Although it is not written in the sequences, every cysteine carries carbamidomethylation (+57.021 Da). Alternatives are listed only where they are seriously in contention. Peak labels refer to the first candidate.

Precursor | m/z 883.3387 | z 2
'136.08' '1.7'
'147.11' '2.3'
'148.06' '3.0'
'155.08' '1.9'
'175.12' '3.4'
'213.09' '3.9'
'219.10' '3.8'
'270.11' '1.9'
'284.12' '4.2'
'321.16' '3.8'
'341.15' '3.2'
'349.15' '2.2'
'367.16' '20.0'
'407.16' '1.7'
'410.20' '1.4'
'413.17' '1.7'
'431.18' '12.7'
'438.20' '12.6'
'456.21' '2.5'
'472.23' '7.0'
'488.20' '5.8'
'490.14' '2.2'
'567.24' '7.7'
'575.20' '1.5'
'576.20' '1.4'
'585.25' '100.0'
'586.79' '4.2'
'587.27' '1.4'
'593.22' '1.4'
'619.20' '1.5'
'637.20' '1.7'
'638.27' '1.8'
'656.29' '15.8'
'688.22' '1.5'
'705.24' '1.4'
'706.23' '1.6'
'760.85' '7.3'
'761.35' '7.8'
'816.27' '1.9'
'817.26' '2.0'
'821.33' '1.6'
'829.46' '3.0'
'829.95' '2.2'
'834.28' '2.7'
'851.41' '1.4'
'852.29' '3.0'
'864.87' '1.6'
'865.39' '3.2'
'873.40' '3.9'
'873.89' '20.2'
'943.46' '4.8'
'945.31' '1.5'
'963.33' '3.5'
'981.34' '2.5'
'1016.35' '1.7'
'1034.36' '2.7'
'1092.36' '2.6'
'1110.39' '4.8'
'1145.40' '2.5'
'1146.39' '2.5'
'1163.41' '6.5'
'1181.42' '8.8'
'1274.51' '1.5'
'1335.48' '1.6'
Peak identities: y(1) (148.06), PG internal (155.08), PD internal (213.09), y(2) (219.10), GPD internal (270.11), PDA internal (284.12), GPDA internal (341.15), PGPD internal (367.16), b(4) (407.16), y(4)-H2O (413.17), y(4) (431.18), PGPDA internal (438.20), y(5) (488.20), y(6)-H2O (567.24), y(6) (585.25), b(6)-H2O (619.20), b(6) (637.20), y(7)-H2O (638.27), y(7) (656.29), b(7)-H2O (706.23), b(9)-H2O (963.33), b(9) (981.34), b(10) (1110.39), b(11)-H2O (1163.41), b(11) (1181.42), b(13) (1335.48)
Proposed sequence: FSGDDDSQEEAPGPDAE
Probability correct: 99%
Modified residues: none
Elemental formula: C71H100N18O35
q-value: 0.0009

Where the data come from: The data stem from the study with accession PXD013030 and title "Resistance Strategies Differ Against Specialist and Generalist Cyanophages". The sample: organism: Synechococcus; treatment: cyanophage infection. Proteolysis was carried out with trypsin. These are HCD spectra acquired on Q Exactive.